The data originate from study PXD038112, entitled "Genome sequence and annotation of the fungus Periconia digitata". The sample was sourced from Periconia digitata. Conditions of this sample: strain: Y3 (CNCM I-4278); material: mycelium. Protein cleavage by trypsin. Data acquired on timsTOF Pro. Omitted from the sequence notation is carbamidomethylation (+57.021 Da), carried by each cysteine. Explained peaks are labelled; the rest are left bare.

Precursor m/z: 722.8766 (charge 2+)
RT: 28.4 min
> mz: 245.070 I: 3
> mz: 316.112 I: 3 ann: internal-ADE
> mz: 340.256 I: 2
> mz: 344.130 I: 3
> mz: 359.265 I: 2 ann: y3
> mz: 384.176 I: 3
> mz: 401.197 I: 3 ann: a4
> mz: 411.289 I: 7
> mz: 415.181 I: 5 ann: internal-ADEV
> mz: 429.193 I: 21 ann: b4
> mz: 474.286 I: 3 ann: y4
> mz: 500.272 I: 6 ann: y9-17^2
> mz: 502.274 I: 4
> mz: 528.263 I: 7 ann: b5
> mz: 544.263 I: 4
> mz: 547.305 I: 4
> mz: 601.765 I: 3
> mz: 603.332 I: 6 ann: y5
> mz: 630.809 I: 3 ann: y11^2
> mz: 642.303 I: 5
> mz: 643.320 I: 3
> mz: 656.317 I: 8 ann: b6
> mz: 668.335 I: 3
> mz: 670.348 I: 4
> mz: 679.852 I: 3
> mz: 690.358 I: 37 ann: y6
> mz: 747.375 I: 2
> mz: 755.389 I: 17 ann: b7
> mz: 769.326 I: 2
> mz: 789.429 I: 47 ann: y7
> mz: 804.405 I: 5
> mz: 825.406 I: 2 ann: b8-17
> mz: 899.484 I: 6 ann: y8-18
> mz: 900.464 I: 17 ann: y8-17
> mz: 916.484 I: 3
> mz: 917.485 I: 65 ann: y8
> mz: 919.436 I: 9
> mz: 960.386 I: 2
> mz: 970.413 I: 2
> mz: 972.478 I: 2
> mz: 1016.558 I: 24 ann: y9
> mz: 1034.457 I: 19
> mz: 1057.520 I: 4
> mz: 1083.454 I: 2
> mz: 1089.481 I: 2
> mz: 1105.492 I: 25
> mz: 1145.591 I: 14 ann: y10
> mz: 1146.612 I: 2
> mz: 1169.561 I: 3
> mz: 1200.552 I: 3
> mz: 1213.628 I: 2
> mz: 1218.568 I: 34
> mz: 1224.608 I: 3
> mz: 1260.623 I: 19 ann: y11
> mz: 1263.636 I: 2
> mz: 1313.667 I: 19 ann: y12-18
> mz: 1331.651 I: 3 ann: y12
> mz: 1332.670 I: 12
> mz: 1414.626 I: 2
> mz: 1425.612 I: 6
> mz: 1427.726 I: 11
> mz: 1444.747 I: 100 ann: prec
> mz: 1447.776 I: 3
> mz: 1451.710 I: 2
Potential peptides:
#1 LADEVQVSEDLVK [confident, 99%]
Molecular formula: C62H105N15O24 | Calculated mass: 1443.7457 Da | Cleavages seen: 10 of 12 | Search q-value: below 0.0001 | Protein match: non-specific serine/threonine protein kinase (PDIGIT_LOCUS7234, A0A9W4UDW3) | Species: Periconia digitata | Measured neutral mass: 1443.739 Da